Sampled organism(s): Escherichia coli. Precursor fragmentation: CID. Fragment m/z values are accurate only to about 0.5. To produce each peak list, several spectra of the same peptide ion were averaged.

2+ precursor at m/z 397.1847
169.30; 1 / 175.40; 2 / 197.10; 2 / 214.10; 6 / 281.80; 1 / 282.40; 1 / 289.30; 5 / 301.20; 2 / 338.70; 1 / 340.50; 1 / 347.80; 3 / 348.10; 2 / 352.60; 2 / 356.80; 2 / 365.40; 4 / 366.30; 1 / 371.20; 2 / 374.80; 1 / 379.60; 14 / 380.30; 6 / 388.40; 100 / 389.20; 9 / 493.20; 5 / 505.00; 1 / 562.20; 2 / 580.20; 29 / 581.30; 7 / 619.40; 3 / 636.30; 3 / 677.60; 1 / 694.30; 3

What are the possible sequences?
- VNSGM[+15.9949]NR (confidence 0.99)

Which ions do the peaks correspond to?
{"b2-NH3": 197.10, "b2": 214.10, "y2": 289.30, "b3": 301.20, "y6++": 347.80, "precursor-H2O++": 388.40, "y4": 493.20, "y5-H2O": 562.20, "y5": 580.20, "y5 13C": 581.30, "b6": 619.40, "y6": 694.30}